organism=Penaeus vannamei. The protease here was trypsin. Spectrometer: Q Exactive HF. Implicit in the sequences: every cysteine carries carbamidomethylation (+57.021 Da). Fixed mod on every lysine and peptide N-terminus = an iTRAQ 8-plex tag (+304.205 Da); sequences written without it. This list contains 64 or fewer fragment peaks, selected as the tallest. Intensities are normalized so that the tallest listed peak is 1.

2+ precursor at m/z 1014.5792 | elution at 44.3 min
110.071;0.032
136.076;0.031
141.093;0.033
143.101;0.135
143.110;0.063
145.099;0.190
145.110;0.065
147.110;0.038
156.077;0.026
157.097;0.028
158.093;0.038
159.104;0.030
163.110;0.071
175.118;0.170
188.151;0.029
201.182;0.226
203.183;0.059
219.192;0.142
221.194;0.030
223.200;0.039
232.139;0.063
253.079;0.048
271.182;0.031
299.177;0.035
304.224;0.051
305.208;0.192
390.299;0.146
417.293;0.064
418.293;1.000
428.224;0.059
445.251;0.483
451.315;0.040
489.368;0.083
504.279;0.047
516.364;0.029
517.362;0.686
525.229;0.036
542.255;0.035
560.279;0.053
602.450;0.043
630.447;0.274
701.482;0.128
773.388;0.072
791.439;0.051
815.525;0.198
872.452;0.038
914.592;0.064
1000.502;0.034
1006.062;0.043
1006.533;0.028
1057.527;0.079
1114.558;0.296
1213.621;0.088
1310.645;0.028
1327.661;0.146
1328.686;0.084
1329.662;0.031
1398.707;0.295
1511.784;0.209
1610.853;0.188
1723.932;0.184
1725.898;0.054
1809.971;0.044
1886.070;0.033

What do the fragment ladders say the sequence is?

Neutral mass 2027.144 Da (precursor m/z 1014.5792, 2+).

y series, C-terminal end first, starting from the mass of water plus a proton (19.018):
y1 175.118: +156.100 = R
y2 232.139: +57.021 = G
y4 445.251: +213.112 = a gap consistent with G + R, or N + V
y5 560.279: +115.028 = D
y? 773.388: +213.109 = a gap consistent with G + R, or N + V
y? 872.452: +99.064 = V
y? 1000.502: +128.050 = a gap consistent with Q, or A + G
y? 1057.527: +57.025 = G
y? 1114.558: +57.031 = G
y? 1213.621: +99.063 = V
y? 1327.661: +114.040 = N
y? 1398.707: +71.046 = A
y? 1511.784: +113.077 = L/I
y? 1610.853: +99.069 = V
From the last y ion to the intact peptide (MH+): 417.30 = L/I with the terminal +304.21

Here is the b series, read from the N-terminus and starting from a proton (1.007):
b1 418.293: +417.286 = L/I with the terminal +304.21
b2 517.362: +99.069 = V
b3 630.447: +113.085 = L/I
b4 701.482: +71.035 = A
b5 815.525: +114.043 = N
b6 914.592: +99.067 = V

What the steps support is LVLANVGG(128.050 Da)V(213.109 Da)D(213.112 Da)GR; they leave the rest open. L is written for L/I.

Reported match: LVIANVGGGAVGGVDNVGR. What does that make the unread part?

Gap 128.050 -> GA (128.059)
Gap 213.109 -> GGV (213.111)
Gap 213.112 -> NV (213.111)
Its calculated mass is 2027.143 Da, and the precursor gives 2027.144.

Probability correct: 99%
Fragment matches: 175.118 -> y_1+, 232.139 -> y_2+, 445.251 -> y_4+, 560.279 -> y_5+, 773.388 -> y_8+, 872.452 -> y_9+, 1000.502 -> y_11+, 1057.527 -> y_12+, 1114.558 -> y_13+, 1213.621 -> y_14+, 1327.661 -> y_15+, 1398.707 -> y_16+, 1511.784 -> y_17+, 1610.853 -> y_18+, 418.293 -> b_1+, 517.362 -> b_2+, 630.447 -> b_3+, 701.482 -> b_4+, 815.525 -> b_5+, 914.592 -> b_6+, 158.093 -> y_1-NH3+, 428.224 -> y_4-NH3+, 1310.645 -> y_15-NH3+, 390.299 -> a_1+, 489.368 -> a_2+, 602.450 -> a_3+, 1006.062 -> precursor-NH3++, 157.097 -> int. VG, 305.208 -> cleaved tag